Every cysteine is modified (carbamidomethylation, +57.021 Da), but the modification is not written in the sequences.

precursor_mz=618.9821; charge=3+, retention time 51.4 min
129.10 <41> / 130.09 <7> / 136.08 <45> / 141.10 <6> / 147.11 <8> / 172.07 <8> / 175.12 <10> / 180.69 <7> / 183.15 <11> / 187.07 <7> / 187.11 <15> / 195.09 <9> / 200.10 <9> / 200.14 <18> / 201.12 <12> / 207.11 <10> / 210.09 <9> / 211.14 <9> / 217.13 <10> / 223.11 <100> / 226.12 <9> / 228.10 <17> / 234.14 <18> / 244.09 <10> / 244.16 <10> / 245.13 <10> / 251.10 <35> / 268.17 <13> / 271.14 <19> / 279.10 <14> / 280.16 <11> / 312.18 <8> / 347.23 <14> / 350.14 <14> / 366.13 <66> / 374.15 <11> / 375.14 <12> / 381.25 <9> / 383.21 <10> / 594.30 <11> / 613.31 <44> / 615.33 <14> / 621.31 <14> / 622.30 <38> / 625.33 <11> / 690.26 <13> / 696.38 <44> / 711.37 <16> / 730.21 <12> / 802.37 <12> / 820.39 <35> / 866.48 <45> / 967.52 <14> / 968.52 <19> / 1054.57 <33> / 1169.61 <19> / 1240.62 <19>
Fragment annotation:
- y(8), 866.48
- parent-NH3(3+), 613.31
- y(6), 696.38
- y(10), 1054.57
- y(11), 1169.61
- y(12), 1240.62
- int(VGN), 271.14
- b(3)-H2O, 228.10
- y(9), 967.52
- y(5), 625.33
- y(3), 383.21
- y(1), 175.12
- y(2), 312.18
Candidates:
1) ASSVGNVADSTGLAELAHR: secure
Modifications: none | Elemental formula: C76H127N25O29 | Share of listed intensity explained: 27% | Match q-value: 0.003 | Protein: Isoform 1 of UDP-N-acetylglucosamine--peptide N-acetylglucosaminyltransferase 110 kDa subunit (OGT, O15294-3) | Protein positions: 2-20 | Taxon: Homo sapiens | Neutral mass: 1853.924 Da | Order not fixed by the main ion series: A1-V7, G12-L13, E15-L16

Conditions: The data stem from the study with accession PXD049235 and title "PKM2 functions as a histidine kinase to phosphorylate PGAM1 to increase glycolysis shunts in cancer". Sample species: Homo sapiens. The study asks how PGAM1 activity is upregulated in tumour cells and shows that PKM2 acts as a histidine kinase that phosphorylates PGAM1 at H11, which requires prior Src-mediated Y119 phosphorylation. Conditions of this sample: strain: A549; material: cells; extract: PGAM1 immunoprecipitate, in-gel digest. enzyme=trypsin. MS instrument: Q Exactive HF | fragmentation: HCD.